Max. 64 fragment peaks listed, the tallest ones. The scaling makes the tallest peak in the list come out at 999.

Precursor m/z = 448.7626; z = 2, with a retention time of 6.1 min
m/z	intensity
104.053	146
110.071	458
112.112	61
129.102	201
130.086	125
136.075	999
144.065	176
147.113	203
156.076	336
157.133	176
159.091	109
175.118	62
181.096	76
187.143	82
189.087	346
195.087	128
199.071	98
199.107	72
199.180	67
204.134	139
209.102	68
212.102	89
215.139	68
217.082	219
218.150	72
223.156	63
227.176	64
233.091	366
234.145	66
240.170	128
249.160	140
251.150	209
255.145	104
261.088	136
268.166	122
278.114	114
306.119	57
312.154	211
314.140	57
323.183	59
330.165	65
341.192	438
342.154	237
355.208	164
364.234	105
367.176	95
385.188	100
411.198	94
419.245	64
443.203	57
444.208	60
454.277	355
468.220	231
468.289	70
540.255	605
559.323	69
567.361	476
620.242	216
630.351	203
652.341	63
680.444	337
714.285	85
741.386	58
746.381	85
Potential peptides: {"DTLILHGK": 0.99}
PTMs: none | Calculated monoisotopic mass: 895.5127 Da | Precursor error: -2.3 ppm | Residues whose order the peaks leave open: D1-T2
Assignments:
- 567.361: y5
- 110.071: Imm-H
- 341.192: y3
- 454.277: y4
- 189.087: a2
- 680.444: y6
- 217.082: b2
- 312.154: b3-H2O
- 147.113: y1
- 129.102: y1-H2O
- 204.134: y2
- 130.086: y1-NH3
- 364.234: int(ILH)
- 199.071: b2-H2O
- 330.165: b3
- 323.183: y3-H2O

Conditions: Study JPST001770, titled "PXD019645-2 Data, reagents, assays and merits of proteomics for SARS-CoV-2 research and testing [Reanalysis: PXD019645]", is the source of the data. Cell line proteomes, deep-scale with peptide fractionation; LC-MS/MS on an Orbitrap Fusion Lumos; reanalysed with MaxQuant. Peptides were produced with trypsin as the protease. Tandem mass spectra were obtained on Orbitrap Fusion Lumos.